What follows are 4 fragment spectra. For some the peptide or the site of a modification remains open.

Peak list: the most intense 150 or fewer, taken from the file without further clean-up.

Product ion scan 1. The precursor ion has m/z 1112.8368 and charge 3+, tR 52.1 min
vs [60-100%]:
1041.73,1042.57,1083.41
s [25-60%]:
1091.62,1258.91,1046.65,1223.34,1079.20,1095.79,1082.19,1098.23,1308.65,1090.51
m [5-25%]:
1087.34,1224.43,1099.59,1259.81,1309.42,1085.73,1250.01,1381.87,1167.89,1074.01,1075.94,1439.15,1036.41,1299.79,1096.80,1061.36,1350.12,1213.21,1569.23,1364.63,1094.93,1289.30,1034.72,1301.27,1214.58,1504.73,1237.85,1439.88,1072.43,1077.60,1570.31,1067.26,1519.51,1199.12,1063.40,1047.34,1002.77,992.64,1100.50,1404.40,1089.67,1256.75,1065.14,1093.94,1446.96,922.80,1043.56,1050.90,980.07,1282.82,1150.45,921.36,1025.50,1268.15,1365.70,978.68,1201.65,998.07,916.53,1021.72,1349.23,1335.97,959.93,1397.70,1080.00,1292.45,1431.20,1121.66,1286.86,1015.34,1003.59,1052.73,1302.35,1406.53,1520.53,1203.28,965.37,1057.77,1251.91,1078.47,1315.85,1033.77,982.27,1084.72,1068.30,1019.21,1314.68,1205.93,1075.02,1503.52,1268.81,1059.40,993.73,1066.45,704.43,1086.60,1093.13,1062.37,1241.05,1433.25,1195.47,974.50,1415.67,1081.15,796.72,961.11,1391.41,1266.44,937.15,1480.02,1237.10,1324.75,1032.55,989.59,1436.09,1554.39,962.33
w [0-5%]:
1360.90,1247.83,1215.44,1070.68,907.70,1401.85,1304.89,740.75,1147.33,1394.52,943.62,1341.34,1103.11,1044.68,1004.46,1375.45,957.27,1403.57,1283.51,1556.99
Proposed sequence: TVMENFVAFVDKC[+57.0215]C[+57.0215]AAD[+14.0157]DKEAC[+57.0215]FAVE[+14.0157]GPK
Est. probability: 15%
Next best: TVMENFVAFVDKC[+57.0215]C[+57.0215]AADD[+14.0157]KEAC[+57.0215]FAVE[+14.0157]GPK (5%); TVMENFVAFVDK[+14.0157]C[+57.0215]C[+57.0215]AADDKEAC[+57.0215]FAVE[+14.0157]GPK (5%); anything else (75%)
The site of the modification is ambiguous.
Identified fragments (top candidate):
mz,ion
921.36,y8
992.64,y9
1364.63,y12
1223.34,y21 2+
1258.91,y22 2+
1079.20,y28 3+
922.80,b16 2+
1381.87,y24 2+ or b12
993.73,y9 iso1
1365.70,y12 iso1

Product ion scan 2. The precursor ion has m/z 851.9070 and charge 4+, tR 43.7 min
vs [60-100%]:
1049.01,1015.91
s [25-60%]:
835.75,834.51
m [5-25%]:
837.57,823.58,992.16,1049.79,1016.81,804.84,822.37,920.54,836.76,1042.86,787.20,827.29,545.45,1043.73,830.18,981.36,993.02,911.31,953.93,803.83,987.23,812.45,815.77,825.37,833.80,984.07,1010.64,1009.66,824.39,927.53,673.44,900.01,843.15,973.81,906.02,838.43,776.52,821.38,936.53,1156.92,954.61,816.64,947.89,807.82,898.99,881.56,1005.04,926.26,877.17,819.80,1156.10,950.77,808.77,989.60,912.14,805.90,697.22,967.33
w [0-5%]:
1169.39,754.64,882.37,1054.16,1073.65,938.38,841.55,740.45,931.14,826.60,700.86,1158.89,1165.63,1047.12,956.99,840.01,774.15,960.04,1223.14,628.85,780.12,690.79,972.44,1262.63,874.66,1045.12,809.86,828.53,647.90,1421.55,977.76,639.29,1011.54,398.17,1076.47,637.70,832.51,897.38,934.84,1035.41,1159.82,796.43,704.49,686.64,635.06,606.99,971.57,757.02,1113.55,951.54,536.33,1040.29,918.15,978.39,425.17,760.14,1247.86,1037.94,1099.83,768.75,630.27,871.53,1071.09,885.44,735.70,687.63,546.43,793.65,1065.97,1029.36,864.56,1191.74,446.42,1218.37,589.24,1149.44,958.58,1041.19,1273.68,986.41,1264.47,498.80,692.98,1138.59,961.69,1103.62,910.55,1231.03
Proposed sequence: TC[+57.0215]VADESHAGC[+57.0215]E[+14.0157]KSLHTLFGDELC[+57.0215]KVASLR
Est. probability: 40%
Next best: TC[+57.0215]VADESHAGC[+57.0215]EK[+14.0157]SLHTLFGDELC[+57.0215]KVASLR (20%); TC[+57.0215]VADE[+14.0157]SHAGC[+57.0215]EKSLHTLFGDELC[+57.0215]KVASLR (15%); TC[+57.0215]VAD[+14.0157]ESHAGC[+57.0215]EKSLHTLFGDELC[+57.0215]KVASLR (10%); anything else (15%)
The site of the modification is ambiguous.
Identified fragments (top candidate):
mz,ion
545.45,y5
673.44,y6
804.84,y14 2+
812.45,y21 3+
835.75,y22 3+
992.16,y26 3+
1015.91,y27 3+
1049.01,y28 3+
987.23,b26 3+
546.43,y5 iso1

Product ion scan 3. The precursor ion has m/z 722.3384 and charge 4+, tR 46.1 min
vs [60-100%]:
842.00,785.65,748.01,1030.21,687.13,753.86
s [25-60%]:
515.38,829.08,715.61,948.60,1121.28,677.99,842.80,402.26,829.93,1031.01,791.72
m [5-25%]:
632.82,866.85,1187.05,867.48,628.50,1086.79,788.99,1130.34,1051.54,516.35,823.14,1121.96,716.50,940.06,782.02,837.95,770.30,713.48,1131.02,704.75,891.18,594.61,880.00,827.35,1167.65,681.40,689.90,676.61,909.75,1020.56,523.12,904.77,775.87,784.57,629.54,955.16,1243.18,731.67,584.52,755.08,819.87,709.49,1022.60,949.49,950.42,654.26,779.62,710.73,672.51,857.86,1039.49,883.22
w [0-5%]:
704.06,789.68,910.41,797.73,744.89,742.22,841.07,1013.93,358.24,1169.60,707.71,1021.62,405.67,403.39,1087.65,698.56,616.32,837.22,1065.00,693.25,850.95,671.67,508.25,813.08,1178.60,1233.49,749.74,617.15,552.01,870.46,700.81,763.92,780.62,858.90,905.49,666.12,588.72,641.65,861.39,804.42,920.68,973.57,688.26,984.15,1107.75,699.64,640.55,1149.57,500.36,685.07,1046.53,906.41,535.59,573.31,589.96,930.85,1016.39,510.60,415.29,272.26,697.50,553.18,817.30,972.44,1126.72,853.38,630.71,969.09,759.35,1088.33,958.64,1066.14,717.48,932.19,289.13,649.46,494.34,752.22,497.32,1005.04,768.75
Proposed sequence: unidentified

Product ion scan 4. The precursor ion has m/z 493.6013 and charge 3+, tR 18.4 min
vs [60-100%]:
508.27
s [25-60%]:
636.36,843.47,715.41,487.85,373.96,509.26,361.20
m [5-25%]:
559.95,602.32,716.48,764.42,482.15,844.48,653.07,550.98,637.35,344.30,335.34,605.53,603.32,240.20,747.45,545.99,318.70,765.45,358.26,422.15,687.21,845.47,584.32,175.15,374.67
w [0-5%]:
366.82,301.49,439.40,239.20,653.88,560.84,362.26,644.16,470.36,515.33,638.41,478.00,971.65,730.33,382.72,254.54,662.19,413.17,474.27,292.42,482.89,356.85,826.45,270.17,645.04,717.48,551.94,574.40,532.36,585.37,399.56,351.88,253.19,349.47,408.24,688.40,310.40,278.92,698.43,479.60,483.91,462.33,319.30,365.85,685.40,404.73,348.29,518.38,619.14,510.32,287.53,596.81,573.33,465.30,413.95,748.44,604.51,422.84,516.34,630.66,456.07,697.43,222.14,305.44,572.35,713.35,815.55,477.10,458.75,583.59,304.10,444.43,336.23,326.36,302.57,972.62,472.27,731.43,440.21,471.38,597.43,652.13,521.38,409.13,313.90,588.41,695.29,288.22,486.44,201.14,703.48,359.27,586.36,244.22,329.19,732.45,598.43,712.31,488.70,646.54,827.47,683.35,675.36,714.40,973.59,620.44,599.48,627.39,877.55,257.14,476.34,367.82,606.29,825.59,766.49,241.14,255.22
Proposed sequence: LRC[+71.0371]ASIQKFGER
Est. probability: 90%
Next best: n/a
Identified fragments:
mz,ion
175.15,y1
361.20,y3
508.27,y4
636.36,y5
764.42,y6
382.72,y6 2+
439.40,y7 2+
482.89,y8 2+
270.17,b2
515.33,b4
602.32,b5
715.41,b6
358.26,b6 2+
843.47,b7
971.65,b8
559.95,b9 2+
653.07,b11 2+
253.19,b2-NH3
584.32,b5-H2O
550.98,b9-H2O 2+
373.96,y6-H2O 2+ or b9 3+
487.85,precursor-H2O 3+
362.26,y3 iso1
509.26,y4 iso1
516.34,b4 iso1
603.32,b5 iso1
637.35,y5 iso1
716.48,b6 iso1
765.45,y6 iso1
844.48,b7 iso1
972.62,b8 iso1

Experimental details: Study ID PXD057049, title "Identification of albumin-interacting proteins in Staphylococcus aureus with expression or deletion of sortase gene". The biological source of the sample is Staphylococcus aureus. Sample details: genotype: srtA deletion; treatment: albumin bait; extract: albumin pull-down. The proteins underwent trypsin digestion. Mass spectrometer LTQ Orbitrap Elite, fragmentation CID. MS2 resolution: low (0.5 m/z tolerance).